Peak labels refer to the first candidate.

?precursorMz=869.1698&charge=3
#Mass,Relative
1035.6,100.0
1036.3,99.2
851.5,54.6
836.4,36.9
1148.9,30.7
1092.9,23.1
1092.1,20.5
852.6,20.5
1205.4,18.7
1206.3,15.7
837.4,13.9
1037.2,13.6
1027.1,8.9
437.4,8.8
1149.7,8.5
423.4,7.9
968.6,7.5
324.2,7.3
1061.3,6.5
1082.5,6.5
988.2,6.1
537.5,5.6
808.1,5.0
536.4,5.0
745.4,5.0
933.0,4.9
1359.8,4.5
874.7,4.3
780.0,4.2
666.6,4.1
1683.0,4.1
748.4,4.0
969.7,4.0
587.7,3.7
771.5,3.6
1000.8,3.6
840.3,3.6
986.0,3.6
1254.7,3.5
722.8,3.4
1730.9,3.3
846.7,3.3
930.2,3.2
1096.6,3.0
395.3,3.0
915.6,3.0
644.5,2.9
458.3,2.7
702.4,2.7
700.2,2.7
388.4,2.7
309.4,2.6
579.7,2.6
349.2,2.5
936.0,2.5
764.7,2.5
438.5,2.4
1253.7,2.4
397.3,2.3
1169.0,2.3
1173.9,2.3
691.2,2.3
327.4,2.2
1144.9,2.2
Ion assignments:
- 1035.6: y19^2
- 836.4: y23^3
- 1148.9: y21^2
- 1092.1: y20^2
- 1205.4: y22^2
- 423.4: b4
- 536.4: b5
- 1359.8: y12
- 771.5: y7
- 1254.7: y11-H2O
- 930.2: y17^2
- 395.3: a4
- 915.6: b9-H2O
- 388.4: y3
- 1253.7: y23^2
- 1144.9: y10
ID: VPLLLPNVSALESQIEMGNIVK[+8.0142]PK[+8.0142]
P(correct): 0.99
Formula: C105[13C]12H201N25[15N]4O34S; Species: Mus musculus; Order not shown by the fragments: P6-N7, V8-E12, S13-Q14, I15-M17, G18-V21, K22-K24

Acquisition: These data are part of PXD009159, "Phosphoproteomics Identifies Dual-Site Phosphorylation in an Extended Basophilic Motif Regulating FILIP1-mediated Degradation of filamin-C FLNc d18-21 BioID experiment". Source organism: Mus musculus. Sample details: strain: C2; material: myotubes; treatment: electrical pulse stimulation 4 h; time: differentiation day 4; extract: streptavidin pull-down of biotinylated proteins; mixed conditions: BirA* control, BirA*-FLNc d18-21 with biotin, BirA*-FLNc d18-21 without biotin. The protease here was trypsin. Spectra were acquired on LTQ Orbitrap Elite. Low-resolution MS/MS; allow 0.5 m/z on fragment masses.